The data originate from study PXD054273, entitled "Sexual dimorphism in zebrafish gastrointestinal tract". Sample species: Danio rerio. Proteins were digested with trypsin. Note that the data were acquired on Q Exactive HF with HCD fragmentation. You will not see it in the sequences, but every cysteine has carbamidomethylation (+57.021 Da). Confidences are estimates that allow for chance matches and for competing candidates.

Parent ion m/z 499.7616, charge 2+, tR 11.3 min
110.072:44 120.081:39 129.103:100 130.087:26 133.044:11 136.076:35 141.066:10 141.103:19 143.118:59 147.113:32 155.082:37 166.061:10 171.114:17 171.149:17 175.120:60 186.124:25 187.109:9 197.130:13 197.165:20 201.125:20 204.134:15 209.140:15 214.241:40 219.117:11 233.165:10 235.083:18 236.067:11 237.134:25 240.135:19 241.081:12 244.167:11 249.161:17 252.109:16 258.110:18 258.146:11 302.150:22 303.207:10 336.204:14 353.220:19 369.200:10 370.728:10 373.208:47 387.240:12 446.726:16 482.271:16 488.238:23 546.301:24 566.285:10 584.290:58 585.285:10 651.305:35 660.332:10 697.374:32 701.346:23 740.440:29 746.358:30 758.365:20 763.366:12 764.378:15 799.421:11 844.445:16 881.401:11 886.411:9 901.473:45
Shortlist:
* PGFISQGHR (99%)
Theoretical neutral mass: 997.5094 Da
Precursor error: -0.7 ppm
Intensity explained: 26%
Backbone bonds with an ion: 6 of 8
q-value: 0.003
Protein match: FEEL-1 (stab1, E0CZJ3)
Taxon: Danio rerio
Neutral mass: 997.509 Da
Peaks accounted for: 175.120: y1+ +R | 369.200: y3+ +GH | 584.290: y5+ +SQ | 697.374: y6+ +I | 844.445: y7+ +F | 901.473: y8+ +G | 155.082: b2+ +PG | 302.150: b3+ +F | 566.285: y5-H2O+ | 110.072: immonium H | 120.081: immonium F